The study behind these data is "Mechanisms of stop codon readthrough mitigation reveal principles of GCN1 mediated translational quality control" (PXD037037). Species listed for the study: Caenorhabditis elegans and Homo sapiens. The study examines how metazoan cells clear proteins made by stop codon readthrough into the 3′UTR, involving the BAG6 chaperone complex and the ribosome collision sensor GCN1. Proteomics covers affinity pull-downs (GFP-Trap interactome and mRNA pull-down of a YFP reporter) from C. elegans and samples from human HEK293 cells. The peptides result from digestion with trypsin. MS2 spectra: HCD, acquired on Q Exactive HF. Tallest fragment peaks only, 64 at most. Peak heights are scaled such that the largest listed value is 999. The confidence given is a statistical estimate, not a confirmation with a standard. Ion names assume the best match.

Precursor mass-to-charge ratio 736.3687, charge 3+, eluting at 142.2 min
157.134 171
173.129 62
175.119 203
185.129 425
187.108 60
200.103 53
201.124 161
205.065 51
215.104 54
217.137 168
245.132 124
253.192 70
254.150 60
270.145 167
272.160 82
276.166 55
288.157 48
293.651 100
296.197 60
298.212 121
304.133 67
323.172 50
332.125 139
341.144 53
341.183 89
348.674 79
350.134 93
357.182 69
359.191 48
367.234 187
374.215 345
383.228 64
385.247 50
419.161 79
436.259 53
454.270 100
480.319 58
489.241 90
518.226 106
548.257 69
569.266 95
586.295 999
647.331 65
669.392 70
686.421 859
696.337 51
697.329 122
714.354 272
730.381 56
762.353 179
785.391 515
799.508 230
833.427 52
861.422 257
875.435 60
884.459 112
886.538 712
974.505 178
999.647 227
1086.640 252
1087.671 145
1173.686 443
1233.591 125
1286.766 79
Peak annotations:
| m/z | ion |
|---|---|
| 175.119 | y1+ +R |
| 374.215 | y3+ +QA |
| 489.241 | y4+ +D |
| 586.295 | y5+ +P |
| 293.651 | y5++ |
| 714.354 | y6+ +Q |
| 785.391 | y7+ +A |
| 884.459 | y8+ +V |
| 1233.591 | y11+ +FSD |
| 245.132 | b2+ +ML |
| 548.257 | b5+ +VGM(ox) |
| 647.331 | b6+ +V |
| 762.353 | b7+ +D |
| 861.422 | b8+ +V |
| 974.505 | b9+ +I |
| 569.266 | y5-NH3+ |
| 696.337 | y6-H2O+ |
| 697.329 | y6-NH3+ |
| 348.674 | y6-H2O++ |
| 217.137 | a2+ |
| 833.427 | a8+ |
| 187.108 | int(VD-CO) |
| 200.103 | int(AQ) |
| 205.065 | int(GM(ox)) |
| 215.104 | int(VD) |
| 304.133 | int(VGM(ox)) |
| 332.125 | int(FSD-H2O) |
| 341.144 | int(QPD) |
| 350.134 | int(FSD) |
| 419.161 | int(GM(ox)VD) |
Best match: MLVGM(ox)VDVIFSDVAQPDQAR (98%)
Modifications: oxidation on M5 | Elemental formula: C95H155N25O31S2 | Precursor error: +3.6 ppm | Intensity explained: 47% | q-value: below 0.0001 | Taxon: Caenorhabditis elegans